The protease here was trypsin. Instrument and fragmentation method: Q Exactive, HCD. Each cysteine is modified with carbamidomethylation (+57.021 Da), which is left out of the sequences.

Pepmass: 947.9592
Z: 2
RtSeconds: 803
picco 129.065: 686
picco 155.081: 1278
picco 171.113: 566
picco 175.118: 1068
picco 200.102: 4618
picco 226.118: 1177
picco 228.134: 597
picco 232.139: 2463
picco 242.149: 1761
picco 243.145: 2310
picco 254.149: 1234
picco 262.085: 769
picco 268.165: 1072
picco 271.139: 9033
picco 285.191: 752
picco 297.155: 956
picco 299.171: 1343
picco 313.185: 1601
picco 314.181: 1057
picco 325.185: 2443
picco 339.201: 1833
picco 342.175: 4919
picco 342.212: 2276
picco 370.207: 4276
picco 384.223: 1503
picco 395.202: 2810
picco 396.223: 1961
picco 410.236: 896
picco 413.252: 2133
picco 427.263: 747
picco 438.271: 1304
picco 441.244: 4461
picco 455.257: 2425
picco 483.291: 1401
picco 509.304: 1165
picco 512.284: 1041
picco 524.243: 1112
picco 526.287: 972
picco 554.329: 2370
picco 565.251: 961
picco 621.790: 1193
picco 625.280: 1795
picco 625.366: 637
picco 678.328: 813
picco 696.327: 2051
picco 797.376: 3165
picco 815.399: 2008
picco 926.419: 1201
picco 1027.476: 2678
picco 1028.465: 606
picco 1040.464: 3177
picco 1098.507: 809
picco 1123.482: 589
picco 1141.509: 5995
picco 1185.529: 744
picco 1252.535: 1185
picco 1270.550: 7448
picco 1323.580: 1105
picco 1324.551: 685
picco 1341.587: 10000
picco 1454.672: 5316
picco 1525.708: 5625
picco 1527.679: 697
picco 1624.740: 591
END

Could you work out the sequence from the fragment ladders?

The precursor ion (m/z 947.9592, charge 2+) has a neutral mass of 1893.904 Da.

Reading the y ions from the C-terminus, with water plus a proton (19.018) as the start:
y1 175.118: +156.100 = R
y2 232.139: +57.021 = G
y3 395.202: +163.063 = Y
y4 524.243: +129.041 = maybe E
y6 696.327: +172.084 = a gap that may be A + T (this step gives no order)
y7 797.376: +101.049 = T
y8 926.419: +129.043 = E
y9 1040.464: +114.045 = N
y10 1141.509: +101.045 = T
y11 1270.550: +129.041 = E
y12 1341.587: +71.037 = A
y13 1454.672: +113.085 = L/I
y14 1525.708: +71.036 = A
The whole peptide (MH+) lies 369.20 above the last y ion, matching a stretch of undetermined residues

The b ladder begins at 1.007 (a proton) and is read from the N-terminus:
b? 129.065: +128.058 = a gap that may be Q, or A + G (this step gives no order)
b? 200.102: +71.037 = A
b? 271.139: +71.037 = A
b? 370.207: +99.068 = V
b? 441.244: +71.037 = A
b? 554.329: +113.085 = L/I
b? 625.366: +71.037 = A

Sequence with mass gaps: <128.058>AAVALAETNET<172.084><129.041>YGR. I and L are not distinguished.

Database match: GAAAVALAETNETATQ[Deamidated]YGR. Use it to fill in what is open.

128.058 Da is GA, whose residues add up to 128.059.
172.084 Da is AT, whose residues add up to 172.085.
129.041 Da is Q[Deamidated], whose residues add up to 129.043.
Its calculated mass is 1893.907 Da, and the precursor gives 1893.904.

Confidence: confident, 99%
Assignments:
y1: 175.118
y2: 232.139
y3: 395.202
y4: 524.243
y6: 696.327
y7: 797.376
y8: 926.419
y9: 1040.464
y10: 1141.509
y11: 1270.550
y12: 1341.587
y13: 1454.672
y14: 1525.708
b2: 129.065
b3: 200.102
b4: 271.139
b5: 370.207
b6: 441.244
b7: 554.329
b8: 625.366
y11-18: 1252.535
y12-18: 1323.580
y12-17: 1324.551
a4: 243.145
a5: 342.212
a6: 413.252
int AV: 171.113
int AAV: 242.149
int AAAV: 313.185